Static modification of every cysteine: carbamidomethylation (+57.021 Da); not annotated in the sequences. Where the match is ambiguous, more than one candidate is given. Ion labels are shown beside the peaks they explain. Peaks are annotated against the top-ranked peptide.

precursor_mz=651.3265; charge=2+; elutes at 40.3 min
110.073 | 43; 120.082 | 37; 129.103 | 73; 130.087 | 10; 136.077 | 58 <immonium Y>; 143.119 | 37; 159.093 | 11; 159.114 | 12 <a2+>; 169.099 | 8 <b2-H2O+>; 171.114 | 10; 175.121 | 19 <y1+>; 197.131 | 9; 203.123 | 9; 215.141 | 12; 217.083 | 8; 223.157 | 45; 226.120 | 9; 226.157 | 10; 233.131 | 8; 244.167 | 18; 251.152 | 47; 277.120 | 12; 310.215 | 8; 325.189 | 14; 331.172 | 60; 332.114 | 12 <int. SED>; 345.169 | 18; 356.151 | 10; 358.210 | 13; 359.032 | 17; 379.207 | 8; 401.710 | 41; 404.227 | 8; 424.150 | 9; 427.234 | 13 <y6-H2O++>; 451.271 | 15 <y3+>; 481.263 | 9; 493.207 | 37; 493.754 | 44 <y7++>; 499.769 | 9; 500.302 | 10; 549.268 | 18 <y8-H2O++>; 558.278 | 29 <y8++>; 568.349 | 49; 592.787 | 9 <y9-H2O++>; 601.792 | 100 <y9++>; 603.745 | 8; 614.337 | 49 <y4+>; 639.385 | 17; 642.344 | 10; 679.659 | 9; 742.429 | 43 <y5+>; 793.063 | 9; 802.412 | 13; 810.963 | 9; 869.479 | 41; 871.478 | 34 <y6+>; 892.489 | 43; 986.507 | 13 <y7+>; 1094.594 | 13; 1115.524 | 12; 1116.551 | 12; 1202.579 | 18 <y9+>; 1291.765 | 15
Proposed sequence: VSEDEKYYLR
Match confidence: confident, 99%
Alternative assignments: none found
Modified residues: none; Elemental formula: C58H88N14O20; Bond coverage: 8 of 9; Order not fixed by the main ion series: Y8-L9
Probably co-isolated: VAPEEHPVLLTEAPLNPK (3+, m/z 652.03): b2+ 171.114, y2+ 244.167, y3+ 358.210, y5+ 568.349, y6+ 639.385, y8+ 869.479

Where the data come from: The origin of the sample is Homo sapiens. The technique used to fragment the peptides was HCD.